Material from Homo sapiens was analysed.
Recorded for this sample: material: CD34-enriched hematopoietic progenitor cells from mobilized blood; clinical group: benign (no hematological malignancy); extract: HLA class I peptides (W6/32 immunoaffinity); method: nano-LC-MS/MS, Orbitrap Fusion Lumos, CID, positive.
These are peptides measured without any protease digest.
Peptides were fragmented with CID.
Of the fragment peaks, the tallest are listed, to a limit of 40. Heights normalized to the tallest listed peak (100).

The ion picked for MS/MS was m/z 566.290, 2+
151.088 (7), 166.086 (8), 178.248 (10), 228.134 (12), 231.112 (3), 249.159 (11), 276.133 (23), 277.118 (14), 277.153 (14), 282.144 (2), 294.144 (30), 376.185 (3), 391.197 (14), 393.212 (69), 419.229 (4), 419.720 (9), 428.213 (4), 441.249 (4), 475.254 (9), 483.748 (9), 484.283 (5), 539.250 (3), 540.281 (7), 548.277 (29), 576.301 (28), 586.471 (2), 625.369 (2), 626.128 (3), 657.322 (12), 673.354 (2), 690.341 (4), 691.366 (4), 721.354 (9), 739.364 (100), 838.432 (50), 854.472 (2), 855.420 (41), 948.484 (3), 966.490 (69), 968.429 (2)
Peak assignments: 166.086 is y1, 294.144 is y2, 393.212 is y3, 657.322 is y5, 855.420 is y7, 277.153 is b2, 475.254 is b4, 576.301 is b5, 739.364 is b6, 838.432 is b7, 966.490 is b8, 276.133 is y2-H2O, 277.118 is y2-NH3, 376.185 is y3-NH3, 539.250 is y4-NH3, 721.354 is b6-H2O, 948.484 is b8-H2O, 249.159 is a2, 228.134 is internal VQ, 391.197 is internal YVQ, 690.341 is internal PTTYVQ
Candidate sequences:
1) IYPTTYVQF, 0.99
Modified residues: none | Intensity explained: 83% | Protein match: Myeloid-associated differentiation marker (MYADM, Q96S97) | Protein positions: 119-127 | Taxon: Homo sapiens | Order not fixed by the main ion series: I1-Y2, P3-T4